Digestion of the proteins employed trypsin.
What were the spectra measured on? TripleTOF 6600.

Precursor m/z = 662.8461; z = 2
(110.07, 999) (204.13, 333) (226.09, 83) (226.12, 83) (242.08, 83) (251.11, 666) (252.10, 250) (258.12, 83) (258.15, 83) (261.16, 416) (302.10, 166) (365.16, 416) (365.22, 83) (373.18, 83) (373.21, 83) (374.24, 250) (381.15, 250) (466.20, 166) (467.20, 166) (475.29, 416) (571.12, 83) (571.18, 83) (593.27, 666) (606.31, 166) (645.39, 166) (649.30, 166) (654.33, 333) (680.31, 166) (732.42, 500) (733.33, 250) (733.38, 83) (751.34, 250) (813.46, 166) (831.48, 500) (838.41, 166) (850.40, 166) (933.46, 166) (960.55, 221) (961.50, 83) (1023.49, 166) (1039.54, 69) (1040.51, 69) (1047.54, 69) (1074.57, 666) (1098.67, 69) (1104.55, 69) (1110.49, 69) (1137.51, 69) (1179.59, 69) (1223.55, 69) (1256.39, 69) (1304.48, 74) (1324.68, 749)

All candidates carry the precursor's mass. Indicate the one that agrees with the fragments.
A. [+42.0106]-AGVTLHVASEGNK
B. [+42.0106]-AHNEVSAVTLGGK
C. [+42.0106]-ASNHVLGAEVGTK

[+42.0106]-AHNEVSAVTLGGK, candidate B.

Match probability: 0.99
Explained peaks:
204.13: y2
261.16: y3
374.24: y4
475.29: y5
645.39: y7
732.42: y8
831.48: y9
960.55: y10
1074.57: y11
251.11: b2
365.16: b3
593.27: b5
680.31: b6
751.34: b7
850.40: b8
733.33: b7-H2O
1104.55: b11-NH3
654.33: p-NH3++
1324.68: p
258.15: int. VSA
110.07: imm H